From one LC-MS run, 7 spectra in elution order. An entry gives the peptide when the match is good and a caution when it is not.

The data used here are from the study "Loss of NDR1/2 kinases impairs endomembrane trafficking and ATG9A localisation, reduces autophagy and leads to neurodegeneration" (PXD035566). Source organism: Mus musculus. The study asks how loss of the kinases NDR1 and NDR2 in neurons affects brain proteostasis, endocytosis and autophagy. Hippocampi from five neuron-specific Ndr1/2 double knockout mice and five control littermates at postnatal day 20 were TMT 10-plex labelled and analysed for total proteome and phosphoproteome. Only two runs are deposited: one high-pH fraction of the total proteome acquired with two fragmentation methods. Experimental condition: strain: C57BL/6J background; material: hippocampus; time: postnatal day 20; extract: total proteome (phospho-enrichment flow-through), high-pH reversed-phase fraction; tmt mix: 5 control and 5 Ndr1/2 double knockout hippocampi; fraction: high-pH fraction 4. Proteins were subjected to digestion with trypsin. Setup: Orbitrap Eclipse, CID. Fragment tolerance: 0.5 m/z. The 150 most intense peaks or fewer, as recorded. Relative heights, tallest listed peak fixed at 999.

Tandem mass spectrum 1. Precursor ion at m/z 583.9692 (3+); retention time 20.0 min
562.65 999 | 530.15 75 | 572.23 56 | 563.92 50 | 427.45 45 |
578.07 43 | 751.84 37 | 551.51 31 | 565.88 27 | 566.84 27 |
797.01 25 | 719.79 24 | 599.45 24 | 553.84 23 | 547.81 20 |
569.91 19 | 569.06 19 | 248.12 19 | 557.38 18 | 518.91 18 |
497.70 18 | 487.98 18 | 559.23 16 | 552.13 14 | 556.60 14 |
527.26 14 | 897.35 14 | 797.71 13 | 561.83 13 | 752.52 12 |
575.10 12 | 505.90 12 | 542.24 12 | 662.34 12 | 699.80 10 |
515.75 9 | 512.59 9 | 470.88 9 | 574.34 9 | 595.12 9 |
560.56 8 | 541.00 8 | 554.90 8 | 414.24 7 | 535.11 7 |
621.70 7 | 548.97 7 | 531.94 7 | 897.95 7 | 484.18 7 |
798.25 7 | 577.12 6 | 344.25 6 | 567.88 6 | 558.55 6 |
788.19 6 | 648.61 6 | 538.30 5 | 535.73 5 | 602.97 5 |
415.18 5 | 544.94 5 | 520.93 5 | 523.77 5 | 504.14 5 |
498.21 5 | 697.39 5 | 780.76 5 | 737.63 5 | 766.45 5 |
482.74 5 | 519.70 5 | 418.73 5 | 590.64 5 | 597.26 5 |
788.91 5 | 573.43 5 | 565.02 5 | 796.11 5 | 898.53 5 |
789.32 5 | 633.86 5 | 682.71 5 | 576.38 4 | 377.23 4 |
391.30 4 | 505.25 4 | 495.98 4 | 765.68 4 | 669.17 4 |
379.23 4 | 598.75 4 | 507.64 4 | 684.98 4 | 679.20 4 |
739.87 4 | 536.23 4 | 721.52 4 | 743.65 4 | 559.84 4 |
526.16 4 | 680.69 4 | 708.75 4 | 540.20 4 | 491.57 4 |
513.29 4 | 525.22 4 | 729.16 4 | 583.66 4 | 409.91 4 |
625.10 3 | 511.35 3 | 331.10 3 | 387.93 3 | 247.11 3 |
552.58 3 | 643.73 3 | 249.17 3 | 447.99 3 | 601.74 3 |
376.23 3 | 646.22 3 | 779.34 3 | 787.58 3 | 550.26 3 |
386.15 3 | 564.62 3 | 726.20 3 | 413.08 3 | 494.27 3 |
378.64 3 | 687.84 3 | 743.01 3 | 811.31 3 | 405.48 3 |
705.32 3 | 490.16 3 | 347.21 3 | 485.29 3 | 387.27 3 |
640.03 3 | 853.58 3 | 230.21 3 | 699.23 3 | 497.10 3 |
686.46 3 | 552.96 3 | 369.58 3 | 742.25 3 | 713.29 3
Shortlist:
  (tmt)-RHQSDGNEIAHTR (0.60)
  something unlisted (0.40)
Interpreted peaks: {"427.45": "b5^2+"}

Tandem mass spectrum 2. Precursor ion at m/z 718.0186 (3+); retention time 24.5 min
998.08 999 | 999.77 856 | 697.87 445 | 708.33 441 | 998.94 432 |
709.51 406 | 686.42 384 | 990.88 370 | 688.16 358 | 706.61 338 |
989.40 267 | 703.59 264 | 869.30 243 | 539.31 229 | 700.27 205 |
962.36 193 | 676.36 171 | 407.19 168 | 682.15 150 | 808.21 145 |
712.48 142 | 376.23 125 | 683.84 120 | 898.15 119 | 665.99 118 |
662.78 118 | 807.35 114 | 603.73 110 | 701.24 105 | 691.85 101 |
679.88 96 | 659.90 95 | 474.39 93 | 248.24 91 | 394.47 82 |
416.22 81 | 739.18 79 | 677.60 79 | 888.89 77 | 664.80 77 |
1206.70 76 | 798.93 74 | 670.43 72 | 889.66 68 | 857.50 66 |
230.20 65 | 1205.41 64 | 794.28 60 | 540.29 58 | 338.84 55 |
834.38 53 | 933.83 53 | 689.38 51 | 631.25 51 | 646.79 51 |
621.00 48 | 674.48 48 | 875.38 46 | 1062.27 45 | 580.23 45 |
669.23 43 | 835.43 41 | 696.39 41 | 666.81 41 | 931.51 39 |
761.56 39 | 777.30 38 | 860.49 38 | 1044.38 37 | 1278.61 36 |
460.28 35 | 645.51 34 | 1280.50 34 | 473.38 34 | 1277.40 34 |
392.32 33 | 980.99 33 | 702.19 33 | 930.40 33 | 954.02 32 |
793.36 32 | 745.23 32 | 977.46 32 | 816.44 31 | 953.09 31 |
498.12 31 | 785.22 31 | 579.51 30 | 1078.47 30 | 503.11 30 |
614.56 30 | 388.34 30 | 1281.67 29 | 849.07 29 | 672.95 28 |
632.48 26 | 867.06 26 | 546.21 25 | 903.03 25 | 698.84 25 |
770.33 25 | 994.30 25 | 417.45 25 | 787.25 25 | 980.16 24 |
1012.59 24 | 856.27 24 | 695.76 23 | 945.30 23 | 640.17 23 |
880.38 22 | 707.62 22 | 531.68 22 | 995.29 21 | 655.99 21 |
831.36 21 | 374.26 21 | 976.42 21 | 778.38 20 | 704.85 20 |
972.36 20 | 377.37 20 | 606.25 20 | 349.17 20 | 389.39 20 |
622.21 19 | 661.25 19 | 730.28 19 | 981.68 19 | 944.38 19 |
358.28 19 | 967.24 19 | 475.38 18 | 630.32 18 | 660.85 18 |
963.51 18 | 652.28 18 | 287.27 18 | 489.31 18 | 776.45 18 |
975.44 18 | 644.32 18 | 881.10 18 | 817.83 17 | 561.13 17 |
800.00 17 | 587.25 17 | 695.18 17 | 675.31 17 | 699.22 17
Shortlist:
  (tmt)-GESQRC(cam)PNC(cam)GTHYK(tmt) (0.99)
Theoretical neutral mass: 2151.0355 Da | Error: -0.7 ppm
Interpreted peaks: {"376.23": "y1 +K(tmt)", "539.31": "y2 +Y", "676.36": "y3 +H", "834.38": "y5 +GT", "603.73": "y8^2+ +PNC(cam)", "869.30": "y12^2+", "416.22": "b2 +(tmt)-GE", "503.11": "b3 +S", "631.25": "b4 +Q", "787.25": "b5 +R", "394.47": "b5^2+", "474.39": "b6^2+ +C(cam)", "1044.38": "b7 +P", "659.90": "b9^2+ +NC(cam)", "688.16": "b10^2+ +G", "807.35": "b12^2+ +TH", "377.37": "y1 isotope", "540.29": "y2 isotope"}

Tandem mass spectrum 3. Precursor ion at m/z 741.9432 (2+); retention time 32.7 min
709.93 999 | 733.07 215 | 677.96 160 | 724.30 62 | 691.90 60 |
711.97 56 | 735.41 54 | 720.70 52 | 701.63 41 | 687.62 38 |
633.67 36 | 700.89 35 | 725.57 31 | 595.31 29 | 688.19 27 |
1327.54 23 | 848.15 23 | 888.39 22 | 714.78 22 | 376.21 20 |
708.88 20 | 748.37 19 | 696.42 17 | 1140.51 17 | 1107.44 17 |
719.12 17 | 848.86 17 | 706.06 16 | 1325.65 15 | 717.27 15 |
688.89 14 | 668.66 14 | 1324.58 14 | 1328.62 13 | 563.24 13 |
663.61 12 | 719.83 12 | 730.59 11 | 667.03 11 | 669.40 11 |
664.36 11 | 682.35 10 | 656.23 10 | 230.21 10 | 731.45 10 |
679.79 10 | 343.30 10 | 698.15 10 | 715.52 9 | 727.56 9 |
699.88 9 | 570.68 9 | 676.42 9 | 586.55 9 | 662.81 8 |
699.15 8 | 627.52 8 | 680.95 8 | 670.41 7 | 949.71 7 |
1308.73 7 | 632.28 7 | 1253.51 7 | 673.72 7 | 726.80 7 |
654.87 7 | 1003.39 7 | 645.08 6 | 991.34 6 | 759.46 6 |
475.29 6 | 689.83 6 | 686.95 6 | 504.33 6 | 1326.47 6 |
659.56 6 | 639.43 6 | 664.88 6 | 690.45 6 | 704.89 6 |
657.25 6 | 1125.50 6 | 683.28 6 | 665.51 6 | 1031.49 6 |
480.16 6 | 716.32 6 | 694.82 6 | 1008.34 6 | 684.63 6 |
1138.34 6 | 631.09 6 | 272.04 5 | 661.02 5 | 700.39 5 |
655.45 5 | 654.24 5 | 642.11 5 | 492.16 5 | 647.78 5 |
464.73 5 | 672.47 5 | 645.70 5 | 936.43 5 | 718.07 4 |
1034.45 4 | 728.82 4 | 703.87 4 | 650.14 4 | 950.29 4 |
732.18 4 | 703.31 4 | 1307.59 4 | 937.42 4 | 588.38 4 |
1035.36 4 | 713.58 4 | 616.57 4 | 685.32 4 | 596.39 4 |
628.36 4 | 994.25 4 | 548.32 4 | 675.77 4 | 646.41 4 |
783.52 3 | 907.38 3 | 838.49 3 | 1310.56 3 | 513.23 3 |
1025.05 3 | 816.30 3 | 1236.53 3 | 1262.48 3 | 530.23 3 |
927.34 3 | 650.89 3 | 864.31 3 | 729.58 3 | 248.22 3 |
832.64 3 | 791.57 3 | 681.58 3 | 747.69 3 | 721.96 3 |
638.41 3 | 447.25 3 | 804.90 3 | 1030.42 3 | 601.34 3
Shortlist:
  (tmt)-IHDENLRK(tmt) (0.90)
Theoretical neutral mass: 1481.8720 Da | Error: -0.1 ppm | Organism: Mus musculus
Interpreted peaks: {"376.21": "y1 +K(tmt)", "888.39": "y5", "595.31": "b3 +(tmt)-IHD", "724.30": "b4 +E", "733.07": "precursor-H2O^2+", "596.39": "b3 isotope"}

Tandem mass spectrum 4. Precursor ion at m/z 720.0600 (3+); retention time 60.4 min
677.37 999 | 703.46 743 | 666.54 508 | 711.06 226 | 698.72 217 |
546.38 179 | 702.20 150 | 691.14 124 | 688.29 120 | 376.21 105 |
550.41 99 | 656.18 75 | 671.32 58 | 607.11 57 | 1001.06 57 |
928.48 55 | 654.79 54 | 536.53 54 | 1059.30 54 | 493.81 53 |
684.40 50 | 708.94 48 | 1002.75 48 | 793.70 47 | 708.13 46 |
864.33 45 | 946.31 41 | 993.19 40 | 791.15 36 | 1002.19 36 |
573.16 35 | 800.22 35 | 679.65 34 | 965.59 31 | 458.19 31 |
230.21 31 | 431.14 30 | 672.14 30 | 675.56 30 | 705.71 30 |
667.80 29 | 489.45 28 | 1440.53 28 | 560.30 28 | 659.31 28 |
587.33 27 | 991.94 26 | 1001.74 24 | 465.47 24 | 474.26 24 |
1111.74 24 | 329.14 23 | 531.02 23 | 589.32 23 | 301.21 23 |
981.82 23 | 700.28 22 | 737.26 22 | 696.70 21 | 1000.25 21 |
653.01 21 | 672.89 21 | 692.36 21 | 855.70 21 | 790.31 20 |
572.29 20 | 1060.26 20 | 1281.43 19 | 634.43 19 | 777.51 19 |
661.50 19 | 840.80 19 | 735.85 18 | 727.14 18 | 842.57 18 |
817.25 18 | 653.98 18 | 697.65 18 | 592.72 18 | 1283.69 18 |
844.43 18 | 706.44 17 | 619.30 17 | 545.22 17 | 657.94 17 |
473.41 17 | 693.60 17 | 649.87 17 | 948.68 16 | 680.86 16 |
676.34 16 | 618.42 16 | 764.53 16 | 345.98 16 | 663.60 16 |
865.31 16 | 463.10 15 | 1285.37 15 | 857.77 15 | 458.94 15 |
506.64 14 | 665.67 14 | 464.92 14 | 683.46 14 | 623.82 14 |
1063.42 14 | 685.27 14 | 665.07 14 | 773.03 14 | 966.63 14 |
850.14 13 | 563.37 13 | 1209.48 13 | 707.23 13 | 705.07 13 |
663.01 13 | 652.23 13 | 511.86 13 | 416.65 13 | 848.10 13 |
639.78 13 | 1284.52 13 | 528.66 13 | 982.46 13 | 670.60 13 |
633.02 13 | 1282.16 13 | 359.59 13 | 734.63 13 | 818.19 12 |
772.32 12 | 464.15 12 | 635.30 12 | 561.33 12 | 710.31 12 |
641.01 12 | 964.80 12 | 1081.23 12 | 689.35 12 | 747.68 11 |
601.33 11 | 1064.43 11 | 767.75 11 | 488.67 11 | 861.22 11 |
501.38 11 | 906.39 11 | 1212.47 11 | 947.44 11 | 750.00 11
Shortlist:
  (tmt)-K(tmt)MPNGILEEQEQQR (0.90)
Theoretical neutral mass: 2157.1618 Da | Error: -1.7 ppm | Organism: Mus musculus
Interpreted peaks: {"431.14": "y3 +QQR", "560.30": "y4 +E", "688.29": "y5 +Q", "946.31": "y7 +EE", "587.33": "b1 +(tmt)-K(tmt)", "493.81": "b5^2+", "550.41": "b6^2+ +I", "561.33": "y4 isotope", "689.35": "y5 isotope", "947.44": "y7 isotope"}

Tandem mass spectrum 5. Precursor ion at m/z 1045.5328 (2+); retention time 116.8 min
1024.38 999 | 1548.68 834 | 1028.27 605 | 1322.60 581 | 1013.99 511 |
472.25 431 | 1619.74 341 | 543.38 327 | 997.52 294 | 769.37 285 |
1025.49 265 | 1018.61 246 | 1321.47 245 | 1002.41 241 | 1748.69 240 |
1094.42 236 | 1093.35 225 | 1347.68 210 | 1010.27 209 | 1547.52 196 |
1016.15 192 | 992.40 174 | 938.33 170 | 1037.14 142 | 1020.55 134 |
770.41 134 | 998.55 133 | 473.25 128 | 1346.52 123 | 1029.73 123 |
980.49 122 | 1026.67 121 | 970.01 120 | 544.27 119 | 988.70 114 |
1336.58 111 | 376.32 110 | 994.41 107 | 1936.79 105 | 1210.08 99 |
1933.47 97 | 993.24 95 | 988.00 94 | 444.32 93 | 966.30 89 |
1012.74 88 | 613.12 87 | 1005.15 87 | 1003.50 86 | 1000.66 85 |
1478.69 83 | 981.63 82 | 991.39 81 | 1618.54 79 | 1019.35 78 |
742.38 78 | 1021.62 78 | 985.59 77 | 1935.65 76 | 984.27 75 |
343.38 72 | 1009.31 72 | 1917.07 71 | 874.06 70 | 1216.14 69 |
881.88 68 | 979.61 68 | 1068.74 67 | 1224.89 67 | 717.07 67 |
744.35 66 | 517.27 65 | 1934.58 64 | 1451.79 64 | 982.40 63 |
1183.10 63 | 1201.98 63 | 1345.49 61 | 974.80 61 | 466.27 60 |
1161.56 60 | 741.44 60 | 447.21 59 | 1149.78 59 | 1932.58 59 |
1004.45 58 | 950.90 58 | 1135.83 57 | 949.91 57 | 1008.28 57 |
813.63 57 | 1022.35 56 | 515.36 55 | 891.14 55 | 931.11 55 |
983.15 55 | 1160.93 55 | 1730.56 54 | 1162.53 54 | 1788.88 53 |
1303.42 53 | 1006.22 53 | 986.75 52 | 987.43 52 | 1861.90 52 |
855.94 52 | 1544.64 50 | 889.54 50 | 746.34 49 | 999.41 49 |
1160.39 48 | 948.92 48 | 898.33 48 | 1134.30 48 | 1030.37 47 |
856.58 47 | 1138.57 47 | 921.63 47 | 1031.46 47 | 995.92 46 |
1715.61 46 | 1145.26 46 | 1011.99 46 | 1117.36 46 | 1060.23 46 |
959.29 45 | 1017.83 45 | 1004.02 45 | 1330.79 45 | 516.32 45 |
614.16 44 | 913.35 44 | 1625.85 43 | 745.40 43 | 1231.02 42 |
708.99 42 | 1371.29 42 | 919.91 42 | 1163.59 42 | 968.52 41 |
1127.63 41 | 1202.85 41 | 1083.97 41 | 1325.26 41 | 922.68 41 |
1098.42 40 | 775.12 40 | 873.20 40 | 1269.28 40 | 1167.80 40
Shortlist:
  (tmt)-LEAPEPMPSYAQMLQR (0.90)
Theoretical neutral mass: 2089.0539 Da | Error: -1.4 ppm | Organism: Mus musculus
Interpreted peaks: {"746.34": "y6", "1093.35": "y9 +PSY", "1321.47": "y11 +PM", "1547.52": "y13 +PE", "1618.54": "y14 +A", "472.25": "b2 +(tmt)-LE", "543.38": "b3 +A", "769.37": "b5 +PE", "997.52": "b7 +PM", "1094.42": "b8 +P", "444.32": "a2", "515.36": "a3", "741.44": "a5", "473.25": "b2 isotope", "544.27": "b3 isotope", "770.41": "b5 isotope", "998.55": "b7 isotope"}

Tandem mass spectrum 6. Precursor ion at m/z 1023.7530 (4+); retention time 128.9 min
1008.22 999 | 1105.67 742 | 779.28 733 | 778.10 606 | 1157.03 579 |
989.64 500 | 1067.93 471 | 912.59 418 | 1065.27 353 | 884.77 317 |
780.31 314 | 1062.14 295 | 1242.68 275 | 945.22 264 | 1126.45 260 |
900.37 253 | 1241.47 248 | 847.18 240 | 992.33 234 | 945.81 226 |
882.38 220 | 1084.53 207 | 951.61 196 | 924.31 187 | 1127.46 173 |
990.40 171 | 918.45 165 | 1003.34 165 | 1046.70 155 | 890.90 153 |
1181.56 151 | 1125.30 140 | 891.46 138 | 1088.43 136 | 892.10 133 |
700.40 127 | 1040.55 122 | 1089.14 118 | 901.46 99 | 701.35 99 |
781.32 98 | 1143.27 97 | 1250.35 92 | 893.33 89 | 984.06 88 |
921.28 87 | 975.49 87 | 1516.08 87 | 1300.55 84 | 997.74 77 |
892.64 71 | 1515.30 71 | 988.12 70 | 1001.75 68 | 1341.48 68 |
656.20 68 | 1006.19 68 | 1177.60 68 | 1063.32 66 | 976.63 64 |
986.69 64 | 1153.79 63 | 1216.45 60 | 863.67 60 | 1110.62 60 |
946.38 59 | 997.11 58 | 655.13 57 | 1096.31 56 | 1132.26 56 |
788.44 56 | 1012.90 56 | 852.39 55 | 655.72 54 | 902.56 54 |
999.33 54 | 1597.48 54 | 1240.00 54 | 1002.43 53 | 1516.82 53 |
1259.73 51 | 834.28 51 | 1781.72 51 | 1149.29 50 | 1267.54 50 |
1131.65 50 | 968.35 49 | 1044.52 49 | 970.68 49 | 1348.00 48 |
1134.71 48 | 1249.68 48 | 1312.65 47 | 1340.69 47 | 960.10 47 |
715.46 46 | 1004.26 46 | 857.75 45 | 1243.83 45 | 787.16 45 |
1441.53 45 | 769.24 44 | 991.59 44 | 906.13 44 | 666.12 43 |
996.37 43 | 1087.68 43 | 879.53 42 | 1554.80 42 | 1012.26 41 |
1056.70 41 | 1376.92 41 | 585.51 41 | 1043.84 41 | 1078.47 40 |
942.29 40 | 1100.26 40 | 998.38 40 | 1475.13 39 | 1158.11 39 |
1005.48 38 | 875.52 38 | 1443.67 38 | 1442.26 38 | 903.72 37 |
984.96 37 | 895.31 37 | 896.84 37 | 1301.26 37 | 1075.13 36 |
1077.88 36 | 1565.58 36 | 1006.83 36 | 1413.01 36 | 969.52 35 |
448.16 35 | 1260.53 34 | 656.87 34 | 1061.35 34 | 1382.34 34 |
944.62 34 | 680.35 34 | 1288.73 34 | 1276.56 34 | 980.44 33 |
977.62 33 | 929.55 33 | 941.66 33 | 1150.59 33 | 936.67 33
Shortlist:
  (tmt)-ELLDSLPM(ox)DAYTHGC(cam)ILHPELTVDSM(ox)IPAYATTR (0.99)
Theoretical neutral mass: 4090.9893 Da | Error: -1.6 ppm | Organism: Mus musculus
Interpreted peaks: {"448.16": "y4", "779.28": "y7 +PAY", "1126.45": "y10 +SM(ox)I", "1241.47": "y11 +D", "1340.69": "y12 +V", "1441.53": "y13 +T", "1554.80": "y14 +L", "778.10": "y14^2+", "890.90": "y16^2+ +PE", "1181.56": "y21^2+", "1065.27": "y28^3+", "700.40": "b4", "900.37": "b6 +SL", "1088.43": "b17^2+", "1157.03": "b18^2+ +H", "884.77": "b21^3+ +PEL", "989.64": "b24^3+ +TVD", "1067.93": "b26^3+ +SM(ox)", "882.38": "b6-H2O", "945.22": "y25^3+ or b23-H2O^3+", "780.31": "y7 isotope", "901.46": "b6 isotope", "1127.46": "y10 isotope"}

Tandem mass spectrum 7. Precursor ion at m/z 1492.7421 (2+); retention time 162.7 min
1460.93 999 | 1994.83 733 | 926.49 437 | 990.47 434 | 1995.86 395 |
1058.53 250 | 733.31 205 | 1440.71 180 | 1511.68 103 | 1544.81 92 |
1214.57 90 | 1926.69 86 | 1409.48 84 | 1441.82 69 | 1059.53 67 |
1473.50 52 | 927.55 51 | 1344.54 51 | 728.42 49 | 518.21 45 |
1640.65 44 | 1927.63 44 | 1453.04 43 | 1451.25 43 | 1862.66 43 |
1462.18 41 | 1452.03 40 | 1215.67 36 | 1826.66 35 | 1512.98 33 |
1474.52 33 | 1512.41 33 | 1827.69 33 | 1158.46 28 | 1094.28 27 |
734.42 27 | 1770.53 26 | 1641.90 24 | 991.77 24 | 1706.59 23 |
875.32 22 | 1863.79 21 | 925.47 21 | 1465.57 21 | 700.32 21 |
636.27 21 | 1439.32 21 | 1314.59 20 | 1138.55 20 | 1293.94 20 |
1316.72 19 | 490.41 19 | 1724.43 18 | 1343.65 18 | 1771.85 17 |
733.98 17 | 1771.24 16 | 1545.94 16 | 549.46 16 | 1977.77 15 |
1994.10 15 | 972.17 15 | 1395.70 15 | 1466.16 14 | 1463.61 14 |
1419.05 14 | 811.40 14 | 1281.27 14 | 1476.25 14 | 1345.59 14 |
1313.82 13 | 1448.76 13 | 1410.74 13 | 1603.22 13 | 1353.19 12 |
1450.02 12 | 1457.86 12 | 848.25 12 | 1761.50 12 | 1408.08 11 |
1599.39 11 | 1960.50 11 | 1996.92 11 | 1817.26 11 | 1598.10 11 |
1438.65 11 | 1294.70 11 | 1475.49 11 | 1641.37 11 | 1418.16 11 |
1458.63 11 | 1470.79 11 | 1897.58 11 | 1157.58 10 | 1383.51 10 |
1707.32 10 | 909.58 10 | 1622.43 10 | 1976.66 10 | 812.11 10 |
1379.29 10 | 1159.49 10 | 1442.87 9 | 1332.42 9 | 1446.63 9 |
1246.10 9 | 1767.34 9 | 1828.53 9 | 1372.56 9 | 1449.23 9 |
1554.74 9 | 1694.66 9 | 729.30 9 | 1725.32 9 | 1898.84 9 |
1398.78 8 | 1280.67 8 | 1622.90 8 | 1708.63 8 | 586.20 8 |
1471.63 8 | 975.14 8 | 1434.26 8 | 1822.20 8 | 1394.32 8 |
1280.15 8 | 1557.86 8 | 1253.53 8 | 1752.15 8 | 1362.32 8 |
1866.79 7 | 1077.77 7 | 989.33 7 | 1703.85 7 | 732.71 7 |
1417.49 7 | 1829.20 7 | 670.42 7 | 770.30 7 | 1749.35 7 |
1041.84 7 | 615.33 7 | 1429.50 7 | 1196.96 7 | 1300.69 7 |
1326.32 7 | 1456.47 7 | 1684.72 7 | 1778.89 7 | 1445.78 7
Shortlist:
  (tmt)-QC(cam)PIM(ox)DPAWEAPEGVPIDAIIFGGR (0.99)
Theoretical neutral mass: 2983.4775 Da | Error: -2.6 ppm | Organism: Mus musculus
Interpreted peaks: {"733.31": "y7", "1058.53": "y10 +PID", "1214.57": "y12 +GV", "1440.71": "y14 +PE", "1511.68": "y15 +A", "1640.65": "y16 +E", "1826.66": "y17 +W", "1994.83": "y19 +PA", "518.21": "b2 +(tmt)-QC(cam)", "728.42": "b4 +PI", "875.32": "b5 +M(ox)", "990.47": "b6 +D", "1158.46": "b8 +PA", "1344.54": "b9 +W", "1473.50": "b10 +E", "1544.81": "b11 +A", "1770.53": "b13 +PE", "1926.69": "b15 +GV", "700.32": "a4", "729.30": "b4 isotope", "1159.49": "b8 isotope", "1215.67": "y12 isotope", "1345.59": "b9 isotope", "1441.82": "y14 isotope", "1474.52": "b10 isotope", "1545.94": "b11 isotope", "1927.63": "b15 isotope", "1995.86": "y19 isotope"}